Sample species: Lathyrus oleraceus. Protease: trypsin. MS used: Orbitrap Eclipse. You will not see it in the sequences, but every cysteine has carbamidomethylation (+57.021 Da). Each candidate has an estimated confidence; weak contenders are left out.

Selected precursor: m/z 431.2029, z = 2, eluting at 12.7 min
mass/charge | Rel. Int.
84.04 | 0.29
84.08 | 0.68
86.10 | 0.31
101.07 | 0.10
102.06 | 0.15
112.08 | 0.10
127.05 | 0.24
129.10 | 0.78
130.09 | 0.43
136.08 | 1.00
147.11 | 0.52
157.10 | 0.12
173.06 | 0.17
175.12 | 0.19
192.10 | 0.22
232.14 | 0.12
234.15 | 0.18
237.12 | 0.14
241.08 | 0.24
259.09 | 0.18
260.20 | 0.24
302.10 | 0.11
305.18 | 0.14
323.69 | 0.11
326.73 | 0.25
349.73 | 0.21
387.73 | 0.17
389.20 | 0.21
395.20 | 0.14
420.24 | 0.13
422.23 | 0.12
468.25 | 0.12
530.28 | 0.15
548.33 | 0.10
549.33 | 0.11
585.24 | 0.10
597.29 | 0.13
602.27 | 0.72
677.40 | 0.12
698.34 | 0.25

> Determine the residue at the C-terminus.
The residue is lysine (K).

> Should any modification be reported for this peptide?
No modifications to list.

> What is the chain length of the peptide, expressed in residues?
It contains 7 residues.

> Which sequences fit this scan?
#1 YTEYASK - 0.99

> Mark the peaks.
m/z 84.04: imm E-18
m/z 84.08: imm K-17
m/z 102.06: imm E
m/z 129.10: y1-18
m/z 130.09: y1-17
m/z 136.08: imm Y
m/z 147.11: y1
m/z 234.15: y2
m/z 237.12: a2
m/z 305.18: y3
m/z 468.25: y4
m/z 597.29: y5
m/z 698.34: y6

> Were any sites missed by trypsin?
Zero missed sites.

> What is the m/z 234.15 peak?
The m/z 234.15 peak is y2, meaning the last 2 residues (SK), charge 1+.